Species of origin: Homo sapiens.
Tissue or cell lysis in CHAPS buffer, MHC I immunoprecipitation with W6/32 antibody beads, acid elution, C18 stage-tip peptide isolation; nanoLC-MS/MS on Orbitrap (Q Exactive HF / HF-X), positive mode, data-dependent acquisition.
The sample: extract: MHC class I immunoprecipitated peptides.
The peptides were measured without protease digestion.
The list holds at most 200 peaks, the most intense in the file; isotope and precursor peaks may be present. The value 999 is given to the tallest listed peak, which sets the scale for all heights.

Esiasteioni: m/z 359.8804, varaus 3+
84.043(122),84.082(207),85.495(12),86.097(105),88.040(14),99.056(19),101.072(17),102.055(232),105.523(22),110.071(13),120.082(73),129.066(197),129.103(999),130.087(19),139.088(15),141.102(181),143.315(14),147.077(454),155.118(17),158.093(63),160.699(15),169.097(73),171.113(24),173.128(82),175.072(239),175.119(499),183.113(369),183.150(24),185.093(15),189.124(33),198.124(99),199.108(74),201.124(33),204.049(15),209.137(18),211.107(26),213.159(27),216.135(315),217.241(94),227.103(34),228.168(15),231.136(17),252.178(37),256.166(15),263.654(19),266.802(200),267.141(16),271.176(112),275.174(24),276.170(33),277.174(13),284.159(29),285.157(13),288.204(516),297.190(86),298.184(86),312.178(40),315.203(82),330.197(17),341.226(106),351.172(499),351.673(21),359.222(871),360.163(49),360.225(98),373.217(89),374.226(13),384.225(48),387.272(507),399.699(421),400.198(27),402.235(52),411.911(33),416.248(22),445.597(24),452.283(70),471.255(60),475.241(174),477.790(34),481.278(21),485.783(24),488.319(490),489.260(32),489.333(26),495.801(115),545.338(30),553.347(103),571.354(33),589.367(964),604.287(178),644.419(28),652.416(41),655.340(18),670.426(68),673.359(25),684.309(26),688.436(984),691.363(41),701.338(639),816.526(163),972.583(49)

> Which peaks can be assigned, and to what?
imm(K-NH3): 84.082
imm(L/I): 86.097
a2+: 147.077
y1-NH3+: 158.093
VT-CO internal: 173.128
b2+: 175.072
y1+: 175.119
VT-H2O internal: 183.113
SK-H2O internal: 198.124
VT internal: 201.124
VL internal: 213.159
SK internal: 216.135
y2-NH3+: 271.176
y2+: 288.204
SKV-H2O internal: 297.190
SKV internal: 315.203
y3+: 387.272
SSKV internal: 402.235
SKVT internal: 416.248
y8++: 452.283
b5-H2O+: 471.255
y4+: 488.319
y9++: 495.801
y5-H2O+: 571.354
y5+: 589.367
y6-H2O+: 670.426
b7-H2O+: 673.359
y6+: 688.436
b7+: 691.363
y7+: 816.526
y9-H2O+: 972.583

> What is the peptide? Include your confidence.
{"SSSKVTTVLR": "99%"}

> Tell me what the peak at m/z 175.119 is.
The peak at m/z 175.119 comes from y1+, that is, the last residue (R), charge 1+.

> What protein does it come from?
Histone deacetylase complex subunit SAP130 (SAP130, Q9H0E3), residues 241 to 250.

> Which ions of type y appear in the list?
y1, y2, y3, y4, y5, y6, y7, y8 and y9.

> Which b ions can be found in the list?
b2 and b7.